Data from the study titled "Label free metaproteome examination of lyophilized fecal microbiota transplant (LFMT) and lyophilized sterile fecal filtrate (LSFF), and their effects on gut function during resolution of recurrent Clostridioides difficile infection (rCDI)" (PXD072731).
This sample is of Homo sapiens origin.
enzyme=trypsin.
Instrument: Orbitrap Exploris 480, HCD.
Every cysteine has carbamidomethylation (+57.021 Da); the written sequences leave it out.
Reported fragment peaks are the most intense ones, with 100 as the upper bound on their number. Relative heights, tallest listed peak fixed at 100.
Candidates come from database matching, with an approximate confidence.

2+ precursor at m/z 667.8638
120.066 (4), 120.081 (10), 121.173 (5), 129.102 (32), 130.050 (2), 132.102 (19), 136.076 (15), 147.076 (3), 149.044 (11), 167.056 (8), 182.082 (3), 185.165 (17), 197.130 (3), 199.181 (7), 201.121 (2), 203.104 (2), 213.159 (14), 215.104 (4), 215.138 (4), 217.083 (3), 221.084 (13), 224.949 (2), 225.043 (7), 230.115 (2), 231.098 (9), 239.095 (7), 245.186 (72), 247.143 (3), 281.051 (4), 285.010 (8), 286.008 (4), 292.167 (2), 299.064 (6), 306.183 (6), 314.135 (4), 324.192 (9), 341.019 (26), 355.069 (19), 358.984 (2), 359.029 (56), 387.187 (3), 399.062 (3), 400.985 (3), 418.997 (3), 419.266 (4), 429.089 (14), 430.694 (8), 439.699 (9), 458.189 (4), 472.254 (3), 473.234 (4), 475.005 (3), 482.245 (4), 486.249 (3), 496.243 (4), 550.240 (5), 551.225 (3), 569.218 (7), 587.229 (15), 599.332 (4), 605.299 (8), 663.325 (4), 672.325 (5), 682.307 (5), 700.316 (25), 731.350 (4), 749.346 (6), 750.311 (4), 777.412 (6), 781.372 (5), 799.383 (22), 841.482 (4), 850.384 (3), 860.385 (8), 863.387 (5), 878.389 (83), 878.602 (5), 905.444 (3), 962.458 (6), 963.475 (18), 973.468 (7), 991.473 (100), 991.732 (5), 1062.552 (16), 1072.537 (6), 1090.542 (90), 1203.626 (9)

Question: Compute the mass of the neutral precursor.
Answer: In daltons, 1333.713, from (m/z − 1.00728) × 2.

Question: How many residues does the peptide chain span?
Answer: It contains 12 residues.

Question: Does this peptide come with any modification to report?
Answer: None.

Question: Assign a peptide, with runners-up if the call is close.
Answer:
* KYPTDGSEIVLL 99%

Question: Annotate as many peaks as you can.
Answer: 132.10 -> y1 | 245.19 -> y2 | 292.17 -> b2 | 605.30 -> b5 | 749.35 -> b7 | 878.39 -> b8 | 439.70 -> b8²⁺ | 991.47 -> b9 | 496.24 -> b9²⁺ | 1090.54 -> b10 | 1203.63 -> b11 | 472.25 -> b4-H2O | 860.39 -> b8-H2O | 430.69 -> b8-H2O²⁺ | 973.47 -> b9-H2O | 1072.54 -> b10-H2O | 963.48 -> a9 | 1062.55 -> a10 | 185.17 -> internal IV-CO | 213.16 -> internal IV | 217.08 -> internal TD | 314.14 -> internal PTD | 387.19 -> internal GSEI | 458.19 -> internal PTDGS | 587.23 -> internal PTDGSE | 136.08 -> imm Y